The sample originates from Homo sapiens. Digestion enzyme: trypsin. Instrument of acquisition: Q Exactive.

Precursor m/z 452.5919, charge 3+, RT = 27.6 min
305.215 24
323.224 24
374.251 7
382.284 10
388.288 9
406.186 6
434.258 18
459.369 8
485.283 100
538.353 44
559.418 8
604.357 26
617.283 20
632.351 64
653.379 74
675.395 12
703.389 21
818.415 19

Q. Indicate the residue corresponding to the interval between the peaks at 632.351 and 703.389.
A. The difference is 71.038, which corresponds to alanine (A), residue mass 71.037.

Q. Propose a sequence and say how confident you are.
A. VRTQFADSK[TMTpro]
Match confidence: near certain, 99%
Runners-up: none

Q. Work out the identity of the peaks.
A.
intact tag 305.22
b4 485.28
y2 538.35
a5 604.36
b5 632.35
y3 653.38
a6 675.40
b6 703.39
b7 818.42

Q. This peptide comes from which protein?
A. Dystonin (DST, Q03001), residues 7478 to 7486.